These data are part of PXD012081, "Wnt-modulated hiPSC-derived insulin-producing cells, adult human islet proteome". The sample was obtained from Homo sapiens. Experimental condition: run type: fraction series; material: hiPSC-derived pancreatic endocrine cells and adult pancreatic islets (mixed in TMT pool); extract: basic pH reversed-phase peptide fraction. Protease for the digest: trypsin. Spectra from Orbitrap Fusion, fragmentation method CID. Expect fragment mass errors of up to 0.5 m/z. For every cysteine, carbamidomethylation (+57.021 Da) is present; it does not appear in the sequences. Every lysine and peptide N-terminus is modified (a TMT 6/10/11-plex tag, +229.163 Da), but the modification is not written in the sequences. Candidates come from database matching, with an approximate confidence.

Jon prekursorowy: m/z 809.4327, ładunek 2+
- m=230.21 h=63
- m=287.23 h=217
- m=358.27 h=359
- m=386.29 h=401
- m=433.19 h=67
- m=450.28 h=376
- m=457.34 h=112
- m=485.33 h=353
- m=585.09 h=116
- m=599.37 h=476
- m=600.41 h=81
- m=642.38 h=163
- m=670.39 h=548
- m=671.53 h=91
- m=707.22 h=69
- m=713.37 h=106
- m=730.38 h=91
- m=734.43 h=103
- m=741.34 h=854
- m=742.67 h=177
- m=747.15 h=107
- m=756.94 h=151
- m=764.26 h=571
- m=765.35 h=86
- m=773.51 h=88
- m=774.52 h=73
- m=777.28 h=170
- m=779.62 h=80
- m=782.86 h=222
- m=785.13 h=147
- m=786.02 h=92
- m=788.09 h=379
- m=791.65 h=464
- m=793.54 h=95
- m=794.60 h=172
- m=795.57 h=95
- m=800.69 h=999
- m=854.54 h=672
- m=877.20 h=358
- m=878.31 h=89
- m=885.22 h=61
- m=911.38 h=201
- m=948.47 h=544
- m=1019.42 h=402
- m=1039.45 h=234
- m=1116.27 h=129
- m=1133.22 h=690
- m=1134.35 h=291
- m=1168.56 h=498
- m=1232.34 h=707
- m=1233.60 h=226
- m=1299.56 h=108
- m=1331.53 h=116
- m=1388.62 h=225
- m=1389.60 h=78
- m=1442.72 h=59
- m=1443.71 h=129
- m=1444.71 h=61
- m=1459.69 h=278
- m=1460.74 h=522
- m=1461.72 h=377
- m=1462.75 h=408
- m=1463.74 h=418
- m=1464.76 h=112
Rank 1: GVVNAALGQEMGSR
Confidence in the match: almost certain, 99%
Cleavages seen: 12 of 13 | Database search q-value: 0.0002 | Source protein: Intraflagellar transport protein 56 (IFT56, A0AVF1) | Residues: 323-336 | Species: Homo sapiens | Neutral mass: 1616.851 Da
Fragment ions: [(287.23, "b1+"), (358.27, "a2+"), (386.29, "b2+"), (433.19, "y4-NH3+"), (450.28, "y4+"), (457.34, "a3+"), (485.33, "b3+"), (599.37, "b4+"), (600.41, "b4+ iso1"), (642.38, "a5+"), (670.39, "b5+"), (671.53, "b5+ iso1"), (707.22, "y6+"), (713.37, "a6+"), (741.34, "b6+"), (747.15, "y7-NH3+"), (764.26, "y7+"), (765.35, "y7+ iso1"), (800.69, "precursor-H2O++"), (854.54, "b7+"), (877.20, "y8+"), (878.31, "y8+ iso1"), (911.38, "b8+"), (948.47, "y9+"), (1019.42, "y10+"), (1039.45, "b9+"), (1133.22, "y11+"), (1134.35, "y11+ iso1"), (1168.56, "b10+"), (1232.34, "y12+"), (1299.56, "b11+"), (1331.53, "y13+"), (1443.71, "b13+"), (1444.71, "b13+ iso1")]